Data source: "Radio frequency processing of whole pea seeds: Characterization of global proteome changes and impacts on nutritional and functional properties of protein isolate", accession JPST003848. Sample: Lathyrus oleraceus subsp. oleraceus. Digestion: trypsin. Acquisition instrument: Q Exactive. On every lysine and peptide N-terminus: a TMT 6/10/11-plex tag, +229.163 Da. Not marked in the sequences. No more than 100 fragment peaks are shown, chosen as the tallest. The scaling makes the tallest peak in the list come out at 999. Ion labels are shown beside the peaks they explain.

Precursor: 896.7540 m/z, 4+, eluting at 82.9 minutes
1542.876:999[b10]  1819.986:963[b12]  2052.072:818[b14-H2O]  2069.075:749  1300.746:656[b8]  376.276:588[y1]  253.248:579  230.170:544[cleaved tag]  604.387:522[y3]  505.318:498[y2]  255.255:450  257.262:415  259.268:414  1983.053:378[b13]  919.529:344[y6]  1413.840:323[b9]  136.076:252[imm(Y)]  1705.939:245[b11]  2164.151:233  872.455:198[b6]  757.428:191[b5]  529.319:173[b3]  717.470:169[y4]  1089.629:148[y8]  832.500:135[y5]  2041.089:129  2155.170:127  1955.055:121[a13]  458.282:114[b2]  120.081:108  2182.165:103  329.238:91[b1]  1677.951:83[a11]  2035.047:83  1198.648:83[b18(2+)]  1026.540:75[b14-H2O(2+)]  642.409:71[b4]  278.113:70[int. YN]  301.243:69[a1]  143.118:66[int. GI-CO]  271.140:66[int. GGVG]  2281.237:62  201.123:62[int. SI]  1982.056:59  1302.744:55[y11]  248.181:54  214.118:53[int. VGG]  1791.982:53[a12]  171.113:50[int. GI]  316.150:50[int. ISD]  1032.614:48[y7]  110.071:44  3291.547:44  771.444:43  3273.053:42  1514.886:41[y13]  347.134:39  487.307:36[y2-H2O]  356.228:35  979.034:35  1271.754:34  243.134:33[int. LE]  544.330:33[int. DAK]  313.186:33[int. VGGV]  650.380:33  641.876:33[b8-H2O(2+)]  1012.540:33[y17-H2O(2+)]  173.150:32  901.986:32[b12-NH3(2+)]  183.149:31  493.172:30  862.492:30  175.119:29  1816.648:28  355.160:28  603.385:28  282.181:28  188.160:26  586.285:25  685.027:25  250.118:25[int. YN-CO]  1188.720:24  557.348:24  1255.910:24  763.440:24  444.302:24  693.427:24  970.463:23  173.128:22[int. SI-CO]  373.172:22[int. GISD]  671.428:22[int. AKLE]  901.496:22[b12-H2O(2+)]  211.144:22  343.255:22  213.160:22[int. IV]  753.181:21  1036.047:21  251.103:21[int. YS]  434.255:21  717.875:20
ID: VEAIDDAKLEYNYSIVGGVGISDIVEK, almost certain
Mods: only the fixed ones
Theoretical neutral mass: 3582.9641 Da
Error: +6.3 ppm
Intensity explained: 68%
Bonds covered: 23 of 26
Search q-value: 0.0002
Neutral mass: 3582.987 Da
Residues whose order the peaks leave open: A7-K8, I15-V16